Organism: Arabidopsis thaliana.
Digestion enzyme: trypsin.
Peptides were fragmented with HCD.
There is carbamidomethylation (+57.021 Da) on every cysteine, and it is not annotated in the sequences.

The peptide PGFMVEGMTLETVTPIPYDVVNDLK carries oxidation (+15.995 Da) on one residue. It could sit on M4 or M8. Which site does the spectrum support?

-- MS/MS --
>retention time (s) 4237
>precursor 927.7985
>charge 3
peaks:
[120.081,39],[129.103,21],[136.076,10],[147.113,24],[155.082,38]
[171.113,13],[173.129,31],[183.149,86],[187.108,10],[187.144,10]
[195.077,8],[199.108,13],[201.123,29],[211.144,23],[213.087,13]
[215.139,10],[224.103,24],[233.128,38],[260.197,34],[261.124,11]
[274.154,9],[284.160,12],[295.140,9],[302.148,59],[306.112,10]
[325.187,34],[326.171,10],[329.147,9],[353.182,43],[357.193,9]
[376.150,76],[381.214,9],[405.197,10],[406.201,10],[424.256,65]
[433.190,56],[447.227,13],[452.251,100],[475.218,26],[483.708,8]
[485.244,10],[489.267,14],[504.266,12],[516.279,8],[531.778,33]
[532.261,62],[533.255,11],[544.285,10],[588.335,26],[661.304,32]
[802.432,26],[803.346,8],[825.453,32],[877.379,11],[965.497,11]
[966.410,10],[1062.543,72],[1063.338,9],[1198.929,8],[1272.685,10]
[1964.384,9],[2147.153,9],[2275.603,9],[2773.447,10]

The modification is placed on M8, which gives PGFMVEGM[Oxidation]TLETVTPIPYDVVNDLK. M8 accounts for b4+ at 433.190, b5+ at 532.261 and b6+ at 661.304, which M4 cannot do.

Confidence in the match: confident
Marked peaks: 120.081 imm. F, 129.103 y1-H2O+, 136.076 imm. Y, 147.113 y1+, 155.082 b2+, 260.197 y2+, 274.154 a3+, 302.148 b3+, 306.112 internal GM[Oxidation]T, 329.147 internal VND, 376.150 internal PYD, 405.197 a4+, 433.190 b4+, 475.218 internal PYDV, 489.267 y4+, 504.266 a5+, 531.778 y9++, 532.261 b5+, 588.335 y5+, 661.304 b6+, 802.432 y7+, 965.497 y8+, 966.410 b9+, 1062.543 y9+, 1272.685 y11+